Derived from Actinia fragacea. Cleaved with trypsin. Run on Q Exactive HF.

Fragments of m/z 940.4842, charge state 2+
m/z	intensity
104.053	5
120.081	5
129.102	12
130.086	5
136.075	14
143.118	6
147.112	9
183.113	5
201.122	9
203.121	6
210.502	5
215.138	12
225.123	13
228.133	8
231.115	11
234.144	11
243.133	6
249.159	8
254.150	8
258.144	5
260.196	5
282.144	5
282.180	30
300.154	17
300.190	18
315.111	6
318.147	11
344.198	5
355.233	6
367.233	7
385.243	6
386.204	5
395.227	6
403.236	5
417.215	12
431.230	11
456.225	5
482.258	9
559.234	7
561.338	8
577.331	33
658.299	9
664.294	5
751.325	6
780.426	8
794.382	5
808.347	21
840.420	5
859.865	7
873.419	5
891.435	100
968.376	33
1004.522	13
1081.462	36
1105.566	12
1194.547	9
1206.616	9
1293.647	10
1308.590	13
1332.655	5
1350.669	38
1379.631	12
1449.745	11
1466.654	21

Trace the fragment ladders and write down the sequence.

Converting the precursor at m/z 940.4842 (2+) to neutral mass gives 1878.954 Da.

Reading from the C-terminal end, the y series starts at water plus a proton (19.018):
y1 147.112: +128.094 = K
y2 234.144: +87.032 = S
y 577.331: +343.187 = residues not identified by this step
y 794.382: +217.051 = possibly C(+57.02) + G (order not shown)
y 891.435: +97.053 = P
y 1004.522: +113.087 = L/I
y 1105.566: +101.044 = T
y 1206.616: +101.050 = T
y 1293.647: +87.031 = S
y 1350.669: +57.022 = G
y 1449.745: +99.076 = V
Delta mass, final y ion to intact peptide (MH+): 430.22 = residues not identified by this step

The b ions, taken from the N-terminus, build up from a proton (1.007):
b2 201.122: +200.115 = possibly L/I + S, or T + V (order not shown)
b3 300.190: +99.068 = V
b4 431.230: +131.040 = M

These singly charged ions give only part of the sequence: [200.115]VMVGSTTLP[217.051][343.187]SK. L = Leu or Ile.

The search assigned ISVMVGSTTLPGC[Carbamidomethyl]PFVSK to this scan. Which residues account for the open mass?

IS weighs 200.116, for the gap of 200.115.
GC[Carbamidomethyl] weighs 217.052, for the gap of 217.051.
PFV weighs 343.190, for the gap of 343.187.
Its calculated mass is 1878.958 Da, and the precursor gives 1878.954.

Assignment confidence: 0.99
Marked peaks: 891.44 y(8)+, 1350.67 y(13)+, 577.33 y(5)+, 282.18 b(3)-H2O+, 300.19 b(3)+, 1004.52 y(9)+, 129.10 y(1)-H2O+, 1105.57 y(10)+, 215.14 internal TL, 417.22 internal SVMV, 234.14 y(2)+, 318.15 internal SVM, 231.12 internal VM, 431.23 b(4)+, 1449.75 y(14)+, 1293.65 y(12)+, 1206.62 y(11)+, 201.12 b(2)+, 147.11 y(1)+, 658.30 internal PGC[Carbamidomethyl]PFV, 559.23 internal PGC[Carbamidomethyl]PF, 203.12 internal VM-CO, 315.11 internal PGC[Carbamidomethyl], 183.11 b(2)-H2O+, 1332.66 y(13)-H2O+, 120.08 F immonium, 403.24 a(4)+, 794.38 y(7)+, 130.09 y(1)-NH3+, 104.05 M immonium, 840.42 y(16)++, 873.42 y(8)-H2O+, 344.20 internal PFV